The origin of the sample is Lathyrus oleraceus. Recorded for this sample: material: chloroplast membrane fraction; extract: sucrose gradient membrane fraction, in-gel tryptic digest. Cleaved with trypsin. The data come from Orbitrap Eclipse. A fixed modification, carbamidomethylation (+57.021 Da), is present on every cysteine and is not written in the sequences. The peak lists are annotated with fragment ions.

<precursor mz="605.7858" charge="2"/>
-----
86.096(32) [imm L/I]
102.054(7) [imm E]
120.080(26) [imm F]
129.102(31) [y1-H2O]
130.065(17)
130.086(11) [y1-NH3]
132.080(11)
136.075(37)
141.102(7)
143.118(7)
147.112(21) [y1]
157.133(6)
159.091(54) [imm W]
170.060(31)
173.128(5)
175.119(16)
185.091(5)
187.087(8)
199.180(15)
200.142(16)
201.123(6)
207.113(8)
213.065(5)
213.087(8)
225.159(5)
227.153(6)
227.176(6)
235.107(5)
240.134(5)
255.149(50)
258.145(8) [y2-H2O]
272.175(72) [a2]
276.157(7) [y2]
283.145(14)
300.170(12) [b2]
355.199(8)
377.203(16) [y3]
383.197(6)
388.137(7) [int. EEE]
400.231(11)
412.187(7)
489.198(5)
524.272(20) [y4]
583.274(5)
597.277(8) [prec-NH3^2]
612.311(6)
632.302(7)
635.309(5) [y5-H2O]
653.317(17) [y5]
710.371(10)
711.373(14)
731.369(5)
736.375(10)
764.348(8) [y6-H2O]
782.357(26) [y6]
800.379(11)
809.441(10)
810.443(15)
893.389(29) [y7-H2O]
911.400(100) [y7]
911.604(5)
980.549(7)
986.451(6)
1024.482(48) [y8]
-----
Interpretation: WLEEEFTEK
P(correct): 99%
Chemical formula: C56H79N11O19
Explained intensity: 56%
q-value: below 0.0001
Stretches of unproven order: none